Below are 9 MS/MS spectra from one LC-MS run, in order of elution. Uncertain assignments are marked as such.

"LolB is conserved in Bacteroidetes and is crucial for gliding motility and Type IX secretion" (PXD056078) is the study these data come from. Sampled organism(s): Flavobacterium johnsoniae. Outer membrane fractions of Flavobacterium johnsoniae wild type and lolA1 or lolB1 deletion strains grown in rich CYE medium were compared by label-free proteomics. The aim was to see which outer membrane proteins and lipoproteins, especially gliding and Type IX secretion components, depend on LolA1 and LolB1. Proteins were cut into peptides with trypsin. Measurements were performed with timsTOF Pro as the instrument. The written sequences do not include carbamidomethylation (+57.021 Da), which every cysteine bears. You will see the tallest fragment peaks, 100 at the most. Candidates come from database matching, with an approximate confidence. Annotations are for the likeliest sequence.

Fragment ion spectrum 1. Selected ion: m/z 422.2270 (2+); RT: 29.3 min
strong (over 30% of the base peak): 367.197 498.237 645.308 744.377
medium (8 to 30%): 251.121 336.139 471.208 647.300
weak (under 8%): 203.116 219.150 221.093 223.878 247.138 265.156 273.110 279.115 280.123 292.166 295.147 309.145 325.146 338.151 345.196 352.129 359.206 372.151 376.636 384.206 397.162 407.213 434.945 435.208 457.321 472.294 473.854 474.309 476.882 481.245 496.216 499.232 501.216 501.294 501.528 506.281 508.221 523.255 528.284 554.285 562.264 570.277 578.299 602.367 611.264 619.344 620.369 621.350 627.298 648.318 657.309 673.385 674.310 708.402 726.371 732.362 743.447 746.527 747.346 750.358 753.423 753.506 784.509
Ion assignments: 367.197: y3 +GYK | 498.237: y4 +M | 645.308: y5 +F | 744.377: y6 +V | 292.166: y2-H2O | 221.093: GY internal | 251.121: FM-CO internal | 279.115: FM internal | 336.139: FMG internal | 435.208: VFMG internal
Possible identities:
1. VVFMGYK (confidence 99%)
Matched intensity: 61%
Cleavages seen: 4 of 6
Observed mass: 842.439 Da

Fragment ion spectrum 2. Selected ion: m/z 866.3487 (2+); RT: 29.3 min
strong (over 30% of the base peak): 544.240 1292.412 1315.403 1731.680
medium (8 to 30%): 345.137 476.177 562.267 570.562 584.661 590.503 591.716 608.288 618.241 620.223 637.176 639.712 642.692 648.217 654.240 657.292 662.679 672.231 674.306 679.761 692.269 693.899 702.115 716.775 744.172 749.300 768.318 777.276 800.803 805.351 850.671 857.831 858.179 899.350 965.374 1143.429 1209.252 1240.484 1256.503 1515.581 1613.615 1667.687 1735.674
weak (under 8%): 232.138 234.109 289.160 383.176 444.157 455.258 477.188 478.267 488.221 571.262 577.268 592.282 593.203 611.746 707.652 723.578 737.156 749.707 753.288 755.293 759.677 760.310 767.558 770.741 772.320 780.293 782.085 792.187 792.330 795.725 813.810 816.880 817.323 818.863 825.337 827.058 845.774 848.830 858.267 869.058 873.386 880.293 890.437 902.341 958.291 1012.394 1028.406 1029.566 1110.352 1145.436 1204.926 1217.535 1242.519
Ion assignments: 232.138: y2 +GR | 289.160: y3 +G | 608.288: y6 +ATM[Oxidation] | 768.318: y7 +C | 899.350: y8 +M | 1028.406: y9 +E | 1143.429: y10 +D | 1256.503: y11 +L | 1515.581: y13 +QM | 345.137: b3 +TDQ | 476.177: b4 +M | 749.300: y13-H2O^2 | 1613.615: y14-NH3 | 571.262: b5-H2O | 857.831: precursor-NH3^2 | 1731.680: precursor
Possible identities:
1. TDQMLDEMCATM[Oxidation]GGR (confidence 95%)
Matched intensity: 28%
Cleavages seen: 10 of 14
Observed mass: 1730.683 Da

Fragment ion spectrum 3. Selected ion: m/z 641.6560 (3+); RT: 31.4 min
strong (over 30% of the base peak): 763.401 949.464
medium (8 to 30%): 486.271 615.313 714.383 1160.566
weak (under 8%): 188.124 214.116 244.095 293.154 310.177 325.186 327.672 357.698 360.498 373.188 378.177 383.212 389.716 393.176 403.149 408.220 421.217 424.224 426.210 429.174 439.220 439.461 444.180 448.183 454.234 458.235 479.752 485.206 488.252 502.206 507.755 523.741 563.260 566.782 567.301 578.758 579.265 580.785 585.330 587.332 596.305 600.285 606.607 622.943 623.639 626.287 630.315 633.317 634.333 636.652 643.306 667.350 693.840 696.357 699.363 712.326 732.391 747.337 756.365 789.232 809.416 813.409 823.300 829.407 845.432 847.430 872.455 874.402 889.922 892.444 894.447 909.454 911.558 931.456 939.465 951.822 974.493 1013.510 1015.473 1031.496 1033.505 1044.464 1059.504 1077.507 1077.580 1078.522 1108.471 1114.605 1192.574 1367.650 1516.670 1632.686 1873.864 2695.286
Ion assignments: 310.177: y2 +YK | 439.220: y3 +E | 763.401: y6 +PQV | 892.444: y7 +E | 949.464: y8 +G | 1077.507: y9 +Q | 633.317: b5 | 732.391: b6 +V | 974.493: b8 +NQ | 1160.566: b10 +GE | 580.785: b10^2 | 293.154: y2-NH3 | 931.456: y8-H2O | 1059.504: y9-H2O | 486.271: b4-H2O | 615.313: b5-H2O | 714.383: b6-H2O | 357.698: b6-H2O^2 | 829.407: b7-NH3 | 1013.510: b9-H2O | 507.755: b9-NH3^2 | 1367.650: b12-H2O | 325.186: PQV internal | 429.174: NQGE internal | 454.234: EPQV internal
Possible identities:
1. EFKVEVNQGEPQVEYK (confidence 99%)
Matched intensity: 58%
Cleavages seen: 8 of 15
Observed mass: 1921.946 Da

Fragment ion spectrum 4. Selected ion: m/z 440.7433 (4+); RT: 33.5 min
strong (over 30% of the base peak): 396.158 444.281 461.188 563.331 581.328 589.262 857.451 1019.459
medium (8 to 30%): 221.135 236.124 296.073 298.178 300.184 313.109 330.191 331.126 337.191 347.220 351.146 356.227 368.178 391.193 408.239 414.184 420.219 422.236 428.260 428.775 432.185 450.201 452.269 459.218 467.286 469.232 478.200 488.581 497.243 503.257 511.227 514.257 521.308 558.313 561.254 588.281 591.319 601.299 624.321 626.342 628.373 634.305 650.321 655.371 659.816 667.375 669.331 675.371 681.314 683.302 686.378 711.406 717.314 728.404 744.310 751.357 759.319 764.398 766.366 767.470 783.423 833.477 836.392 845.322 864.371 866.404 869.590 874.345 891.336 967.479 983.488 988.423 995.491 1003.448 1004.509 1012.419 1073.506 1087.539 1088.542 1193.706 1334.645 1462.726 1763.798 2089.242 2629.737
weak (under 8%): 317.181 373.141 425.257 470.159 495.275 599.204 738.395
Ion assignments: 444.281: y4 | 728.404: y6 +FH | 857.451: y7 +E | 1004.509: y8 +F | 1334.645: y11 +DNT | 1462.726: y12 +K | 655.371: b6 | 563.331: y5-H2O | 420.219: y7-H2O^2 | 1087.539: y9-H2O | 1088.542: y9-NH3 | 601.299: y10-H2O^2 | 650.321: b11-NH3^2 | 331.126: DNT internal | 459.218: KDNT internal | 511.227: EFHP internal
Possible identities:
1. ALIKDNTFEFHPISK (confidence 99%)
Matched intensity: 27%
Cleavages seen: 7 of 14
Observed mass: 1758.944 Da

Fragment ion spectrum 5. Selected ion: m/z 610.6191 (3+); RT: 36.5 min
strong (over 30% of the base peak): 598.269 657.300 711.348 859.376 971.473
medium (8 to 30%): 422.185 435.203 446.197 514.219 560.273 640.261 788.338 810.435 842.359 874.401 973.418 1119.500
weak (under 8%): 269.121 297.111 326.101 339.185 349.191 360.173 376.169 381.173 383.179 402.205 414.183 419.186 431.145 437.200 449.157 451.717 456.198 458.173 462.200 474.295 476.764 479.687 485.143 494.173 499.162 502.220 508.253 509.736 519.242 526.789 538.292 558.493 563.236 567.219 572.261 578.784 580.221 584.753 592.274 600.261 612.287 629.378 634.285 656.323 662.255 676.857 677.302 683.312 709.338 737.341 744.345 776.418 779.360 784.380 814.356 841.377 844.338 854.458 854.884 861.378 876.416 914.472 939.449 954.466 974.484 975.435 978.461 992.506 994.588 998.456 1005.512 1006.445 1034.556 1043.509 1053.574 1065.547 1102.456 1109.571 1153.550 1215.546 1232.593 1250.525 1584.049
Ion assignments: 435.203: y3 +MER | 598.269: y4 +Y | 711.348: y5 +I | 874.401: y6 +Y | 971.473: y7 +P | 788.338: b6 | 859.376: b7 +A | 1119.500: b9 +PY | 1232.593: b10 +I | 841.377: b7-H2O | 842.359: b7-NH3 | 1102.456: b9-NH3 | 1215.546: b10-NH3
Possible identities:
1. KWDPNM[Oxidation]APYIYMER (confidence 70%)
2. KW[Oxidation]DPNMAPYIYMER (confidence 20%)
Same sequence; the site is what is uncertain.
Observed mass: 1828.835 Da

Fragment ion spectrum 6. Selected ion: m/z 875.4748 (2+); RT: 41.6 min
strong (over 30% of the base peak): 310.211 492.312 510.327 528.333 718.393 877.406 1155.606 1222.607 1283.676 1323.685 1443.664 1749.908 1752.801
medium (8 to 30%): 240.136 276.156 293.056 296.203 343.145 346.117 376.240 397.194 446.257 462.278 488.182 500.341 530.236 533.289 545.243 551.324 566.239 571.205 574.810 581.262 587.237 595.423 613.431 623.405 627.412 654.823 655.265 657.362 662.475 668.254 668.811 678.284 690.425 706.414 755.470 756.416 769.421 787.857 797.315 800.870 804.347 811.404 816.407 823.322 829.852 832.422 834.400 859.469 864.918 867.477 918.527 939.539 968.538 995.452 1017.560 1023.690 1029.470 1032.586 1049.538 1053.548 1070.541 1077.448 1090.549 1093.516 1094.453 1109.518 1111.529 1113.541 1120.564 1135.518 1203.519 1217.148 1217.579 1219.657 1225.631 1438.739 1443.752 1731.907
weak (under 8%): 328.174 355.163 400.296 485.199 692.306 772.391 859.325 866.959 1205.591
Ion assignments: 276.156: y2 +EK | 446.257: y4 +GL | 533.289: y5 +S | 832.422: y8 +NNA | 1109.518: y10 +NY | 1222.607: y11 +I | 528.333: b5 | 755.470: b7 +IN | 918.527: b8 +Y | 1032.586: b9 +N | 1205.591: y11-NH3 | 510.327: b5-H2O | 623.405: b6-H2O | 500.341: a5 | 866.959: precursor-NH3^2
Possible identities:
1. ISIITINYNNASGLEK (confidence 99%)
Matched intensity: 18%
Cleavages seen: 8 of 15
Observed mass: 1748.935 Da

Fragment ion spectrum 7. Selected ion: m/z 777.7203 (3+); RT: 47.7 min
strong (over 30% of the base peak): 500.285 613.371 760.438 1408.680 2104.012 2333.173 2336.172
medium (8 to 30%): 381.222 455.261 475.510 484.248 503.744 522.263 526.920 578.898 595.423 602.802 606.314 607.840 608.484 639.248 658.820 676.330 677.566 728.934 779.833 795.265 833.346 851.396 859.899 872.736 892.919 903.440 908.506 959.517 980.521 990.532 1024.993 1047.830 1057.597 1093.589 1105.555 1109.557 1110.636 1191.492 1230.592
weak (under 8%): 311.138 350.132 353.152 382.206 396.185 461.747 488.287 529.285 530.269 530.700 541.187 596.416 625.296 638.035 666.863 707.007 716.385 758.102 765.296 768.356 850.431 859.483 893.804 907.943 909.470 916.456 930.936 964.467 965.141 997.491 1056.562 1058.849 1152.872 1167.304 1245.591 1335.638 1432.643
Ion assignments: 500.285: y4 | 613.371: y5 +L | 760.438: y6 +F | 980.521: y8 +GY | 1109.557: y9 +E | 2104.012: y19 | 676.330: b13^2 | 1408.680: b14 +G | 859.899: b16^2 +YF | 916.456: b17^2 +L | 892.919: y16-H2O^2 | 602.802: b12-H2O^2 | 851.396: b16-NH3^2 | 907.943: b17-NH3^2 | 311.138: YF internal
Possible identities:
1. NITSIAHGIEGEEGYFLPLDR (confidence 90%)
Matched intensity: 42%
Cleavages seen: 7 of 20
Observed mass: 2330.139 Da

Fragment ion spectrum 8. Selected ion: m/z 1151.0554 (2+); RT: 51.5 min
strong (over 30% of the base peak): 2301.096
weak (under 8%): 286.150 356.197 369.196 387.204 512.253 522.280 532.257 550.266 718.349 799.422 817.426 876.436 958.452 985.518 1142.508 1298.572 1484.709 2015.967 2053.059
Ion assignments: 512.253: y4 | 1298.572: y11 | 1484.709: y13 +SV | 876.436: y16^2 +PAV | 2015.967: y18 +TY | 286.150: b2 +WV | 387.204: b3 +T | 550.266: b4 +Y | 718.349: b6 +PA | 817.426: b7 +V | 369.196: b3-H2O | 532.257: b4-H2O | 799.422: b7-H2O | 985.518: b9-H2O | 2301.096: precursor
Possible identities:
1. WVTYPAVSVGWNVSNESFMK (confidence 90%)
Matched intensity: 94%
Cleavages seen: 7 of 19
Observed mass: 2300.096 Da

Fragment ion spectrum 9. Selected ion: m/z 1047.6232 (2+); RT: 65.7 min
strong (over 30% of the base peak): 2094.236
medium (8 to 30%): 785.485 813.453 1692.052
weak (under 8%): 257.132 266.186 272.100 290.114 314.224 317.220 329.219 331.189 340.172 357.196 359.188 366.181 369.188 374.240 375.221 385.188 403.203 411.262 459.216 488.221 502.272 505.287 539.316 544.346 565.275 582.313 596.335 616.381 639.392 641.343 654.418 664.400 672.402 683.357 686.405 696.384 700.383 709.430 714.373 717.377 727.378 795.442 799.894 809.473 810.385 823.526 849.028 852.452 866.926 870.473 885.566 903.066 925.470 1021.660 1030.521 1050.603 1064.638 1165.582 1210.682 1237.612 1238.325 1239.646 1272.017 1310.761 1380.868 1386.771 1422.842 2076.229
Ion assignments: 317.220: y3 +LGK | 374.240: y4 +G | 544.346: y6 +GL | 672.402: y8 +GA | 785.485: y9 +I | 1380.868: y16 | 1692.052: y19 +PTL | 903.066: y20^2 +I | 290.114: b3 +MGT | 403.203: b4 +I | 714.373: b7 +PTL | 813.453: b8 +V | 870.473: b9 +G | 1210.682: b13 | 1422.842: b15 +VI | 385.188: b4-H2O | 696.384: b7-H2O | 795.442: b8-H2O | 852.452: b9-H2O | 2094.236: precursor | 411.262: PTLV internal | 539.316: PTLVGA internal
Possible identities:
1. MGTIPTLVGAGLVVIGAGLGLGK (confidence 99%)
Matched intensity: 65%
Cleavages seen: 11 of 22
Observed mass: 2093.232 Da